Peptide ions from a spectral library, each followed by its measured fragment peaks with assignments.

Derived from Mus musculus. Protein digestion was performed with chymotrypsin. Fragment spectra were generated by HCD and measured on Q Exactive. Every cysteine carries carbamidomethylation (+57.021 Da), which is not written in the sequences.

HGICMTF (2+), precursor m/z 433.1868
133.0418	14	immonium C(cam)
166.0851	56	y1
208.9512	12	?
210.9484	17	?
267.1310	15	y2
308.1712	24	b3
349.0208	12	?
350.6485	15	b6²⁺
414.8630	100	?
468.2005	31	b4
583.2415	14	?
599.2429	17	b5
605.4476	15	?
P(correct): 98%

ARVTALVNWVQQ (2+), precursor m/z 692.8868
130.0490	15	y1-NH3
130.0644	33	?
136.0747	14	?
147.0753	30	y1
150.4122	6	?
151.3472	6	?
158.7438	6	?
159.0910	67	immonium W
203.0567	6	?
240.0971	12	?
241.0812	11	?
257.1229	86	y2-H2O
258.1070	61	y2-NH3
275.1335	34	y2
301.1263	8	internal NW
308.7755	6	?
358.6717	7	?
491.6085	6	?
612.3797	15	b6
683.4514	10	a7
711.4523	38	b7
825.4879	85	b8
983.5749	15	a9
1011.5676	61	b9
1082.6361	100	a10
1083.6549	30	?
1110.6423	70	b10
1210.6827	11	?
1238.6981	33	b11
P(correct): 99%

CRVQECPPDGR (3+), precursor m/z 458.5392
133.0427	34	a1
150.7523	4	?
182.9842	4	?
186.0867	9	?
221.0851	5	?
232.1403	49	y2
241.0829	5	?
249.6467	4	?
258.6390	10	?
259.8774	5	?
271.1395	42	y5²⁺
315.1749	7	?
328.1528	5	b5-H2O²⁺
328.6436	5	b5-NH3²⁺
337.1582	26	b5²⁺
339.6767	4	?
345.6725	6	?
347.1670	6	y3
413.7145	6	?
416.2059	7	b3
440.7982	7	?
440.8615	11	?
444.2187	37	y4
513.3175	6	?
541.2724	100	y5
544.2631	42	b4
628.3386	6	?
629.3427	26	?
645.3161	20	a5
673.3071	68	b5
690.3369	6	?
701.3045	6	y6
716.3661	16	?
742.3259	6	?
805.3539	6	?
833.3392	17	b6
1052.9120	5	?
1070.5924	5	?
P(correct): 99%